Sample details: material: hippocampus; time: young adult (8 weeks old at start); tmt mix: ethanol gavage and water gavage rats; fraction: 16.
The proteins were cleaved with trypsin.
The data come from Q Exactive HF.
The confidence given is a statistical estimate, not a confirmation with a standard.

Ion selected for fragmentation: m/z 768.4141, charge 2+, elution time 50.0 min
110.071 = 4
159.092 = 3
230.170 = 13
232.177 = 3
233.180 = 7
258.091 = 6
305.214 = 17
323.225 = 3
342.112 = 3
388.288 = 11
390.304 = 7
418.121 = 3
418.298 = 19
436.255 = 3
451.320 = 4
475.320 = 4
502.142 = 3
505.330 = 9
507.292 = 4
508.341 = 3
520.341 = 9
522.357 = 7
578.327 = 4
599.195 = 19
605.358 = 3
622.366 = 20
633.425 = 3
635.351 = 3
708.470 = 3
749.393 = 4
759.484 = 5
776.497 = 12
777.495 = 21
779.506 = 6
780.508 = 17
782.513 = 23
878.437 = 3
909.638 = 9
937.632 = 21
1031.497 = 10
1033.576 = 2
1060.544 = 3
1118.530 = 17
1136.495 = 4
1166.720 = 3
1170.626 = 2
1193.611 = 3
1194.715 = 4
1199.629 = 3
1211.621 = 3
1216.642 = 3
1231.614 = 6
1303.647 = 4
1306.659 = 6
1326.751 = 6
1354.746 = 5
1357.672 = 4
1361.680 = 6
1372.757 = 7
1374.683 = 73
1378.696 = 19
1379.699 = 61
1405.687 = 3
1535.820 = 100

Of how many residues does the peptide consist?
7 residues.

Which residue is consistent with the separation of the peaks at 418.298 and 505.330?
Spacing 87.032 -> serine (S), residue mass 87.032.

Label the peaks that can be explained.
342.11: y2 +C(+57.02)Y, 502.14: y3 +C(+57.02), 599.20: y4 +P, 1031.50: y5 +K(+304.21), 1118.53: y6 +S, 418.30: b1 +(+304.21)-L, 505.33: b2 +S, 937.63: b3 +K(+304.21), 1194.72: b5 +PC(+57.02), 1354.75: b6 +C(+57.02), 390.30: a1, 909.64: a3, 1166.72: a5, 1326.75: a6, 1535.82: precursor, 305.21: intact tag

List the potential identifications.
(+304.21)-LSK(+304.21)PC(+57.02)C(+57.02)Y
Match confidence: 0.99

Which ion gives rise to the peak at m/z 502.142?
mz=502.142; ion=y3; description=the last 3 residues (CCY), charge 1+

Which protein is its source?
Microtubule-associated protein 1A (Map1a, P34926), residues 35 to 41 (shared; other genes: 2).

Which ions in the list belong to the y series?
y2, y3, y4, y5 and y6.